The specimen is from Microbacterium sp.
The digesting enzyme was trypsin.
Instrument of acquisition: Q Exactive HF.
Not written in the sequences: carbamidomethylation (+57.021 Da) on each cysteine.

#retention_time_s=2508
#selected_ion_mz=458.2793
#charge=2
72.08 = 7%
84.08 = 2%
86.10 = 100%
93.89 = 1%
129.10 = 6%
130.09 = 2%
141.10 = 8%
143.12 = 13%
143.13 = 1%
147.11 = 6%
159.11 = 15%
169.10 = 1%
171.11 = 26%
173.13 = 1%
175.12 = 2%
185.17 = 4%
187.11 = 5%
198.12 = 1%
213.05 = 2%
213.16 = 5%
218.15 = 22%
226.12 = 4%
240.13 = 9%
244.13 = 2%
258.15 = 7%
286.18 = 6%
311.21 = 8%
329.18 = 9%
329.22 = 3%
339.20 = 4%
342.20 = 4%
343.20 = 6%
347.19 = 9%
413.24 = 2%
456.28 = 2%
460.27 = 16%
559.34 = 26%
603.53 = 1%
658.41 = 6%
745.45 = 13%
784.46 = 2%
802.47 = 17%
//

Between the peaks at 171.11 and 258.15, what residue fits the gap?
The difference is 87.04, which corresponds to serine (S), residue mass 87.03.

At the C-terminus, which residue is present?
That is lysine (K).

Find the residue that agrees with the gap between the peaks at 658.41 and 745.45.
The gap equals 87.04 and corresponds to serine (S), which has a residue mass of 87.03.

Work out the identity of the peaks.
y1 147.11 | y2 218.15 | y3 347.19 | y4 460.27 | y5 559.34 | y6 658.41 | y7 745.45 | y8 802.47 | b2 171.11 | b3 258.15 | b5 456.28 | y1-H2O 129.10 | y1-NH3 130.09 | y3-H2O 329.18 | y8-H2O 784.46 | b3-H2O 240.13 | b4-H2O 339.20 | a2 143.12 | internal-SV-CO 159.11 | internal-SV-H2O 169.10 | internal-VI-CO 185.17 | internal-SV 187.11 | internal-VI 213.16 | internal-GSV-H2O 226.12 | internal-GSV 244.13 | internal-SVV 286.18 | internal-VIE 342.20 | internal-GSVV 343.20 | internal-VIEA 413.24 | Imm-V 72.08 | Imm-K-NH3 84.08 | Imm-L/I 86.10

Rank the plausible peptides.
LGSVVIEAK
Reliability: 0.99

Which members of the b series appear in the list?
b2, b3 and b5.